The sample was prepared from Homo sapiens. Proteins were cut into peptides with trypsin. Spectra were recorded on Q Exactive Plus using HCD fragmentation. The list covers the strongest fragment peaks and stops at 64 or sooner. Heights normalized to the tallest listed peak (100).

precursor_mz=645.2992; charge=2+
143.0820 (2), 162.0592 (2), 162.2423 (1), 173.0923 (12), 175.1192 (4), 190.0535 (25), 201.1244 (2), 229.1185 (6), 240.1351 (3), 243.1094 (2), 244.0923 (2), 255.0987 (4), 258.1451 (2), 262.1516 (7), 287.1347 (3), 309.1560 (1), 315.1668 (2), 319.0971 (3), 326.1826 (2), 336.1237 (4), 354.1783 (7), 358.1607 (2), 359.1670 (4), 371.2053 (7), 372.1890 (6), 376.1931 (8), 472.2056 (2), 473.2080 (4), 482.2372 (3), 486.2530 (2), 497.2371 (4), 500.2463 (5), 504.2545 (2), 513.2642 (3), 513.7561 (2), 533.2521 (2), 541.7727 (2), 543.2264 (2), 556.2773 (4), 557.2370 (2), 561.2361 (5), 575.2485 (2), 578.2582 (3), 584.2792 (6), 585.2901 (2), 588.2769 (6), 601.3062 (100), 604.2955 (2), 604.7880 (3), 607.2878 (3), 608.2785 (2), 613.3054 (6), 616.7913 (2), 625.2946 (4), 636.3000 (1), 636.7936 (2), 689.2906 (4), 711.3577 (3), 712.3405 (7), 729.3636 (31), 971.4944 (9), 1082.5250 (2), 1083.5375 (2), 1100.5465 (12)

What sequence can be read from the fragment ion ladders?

The neutral mass calculated from the precursor m/z 645.2992 and charge 2+ is 1288.584 Da.

With water plus a proton (19.018) as the starting point, the y ladder from the C-terminus reads:
y1 175.1192: +156.1014 = R
y2 262.1516: +87.0324 = S
y3 376.1931: +114.0415 = N
y4 504.2545: +128.0614 = Q
y5 601.3062: +97.0517 = P
y6 729.3636: +128.0574 = Q
y 971.4944: +242.1308 = a gap (could be E + L/I, or K + N, in either order)
y 1100.5465: +129.0521 = E
Gap from the last y ion to MH+: 189.04 = M(+15.99) with the terminal +42.01

b ions: N-terminus first, starting mass one proton (1.007):
b1 190.0535: +189.0462 = M(+15.99) with the terminal +42.01
b2 319.0971: +129.0436 = E
b 561.2361: +242.1390 = a gap (could be E + L/I, or K + N, in either order)
b 689.2906: +128.0545 = Q

These steps get as far as [+42.0106]-M[+15.9949]E(242.1390 Da)QPQNSR, leaving the gaps open.

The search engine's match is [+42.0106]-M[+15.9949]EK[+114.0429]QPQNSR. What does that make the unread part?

The gap of 242.1390 is K[+114.0429], calculated 242.138.
Whole peptide: calculated 1288.583 Da, measured 1288.584.

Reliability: almost certain
Peaks accounted for:
m/z 162.0592: a(1)
m/z 175.1192: y(1)
m/z 190.0535: b(1)
m/z 243.1094: int(QN)
m/z 255.0987: b(2)-CH4SO
m/z 262.1516: y(2)
m/z 319.0971: b(2)
m/z 354.1783: int(QPQ)
m/z 359.1670: y(3)-NH3
m/z 371.2053: int(K[+114.0429]Q)
m/z 372.1890: int(EK[+114.0429])
m/z 376.1931: y(3)
m/z 482.2372: int(EK[+114.0429]Q-H2O)
m/z 486.2530: y(7)++
m/z 497.2371: b(3)-CH4SO
m/z 500.2463: int(EK[+114.0429]Q)
m/z 504.2545: y(4)
m/z 541.7727: y(8)-H2O++
m/z 543.2264: b(3)-H2O
m/z 561.2361: b(3)
m/z 584.2792: y(5)-NH3
m/z 601.3062: y(5)
m/z 625.2946: b(4)-CH4SO
m/z 636.3000: parent-H2O++
m/z 636.7936: parent-NH3++
m/z 689.2906: b(4)
m/z 711.3577: y(6)-H2O
m/z 712.3405: y(6)-NH3
m/z 729.3636: y(6)
m/z 971.4944: y(7)
m/z 1082.5250: y(8)-H2O
m/z 1083.5375: y(8)-H2O M+1
m/z 1100.5465: y(8)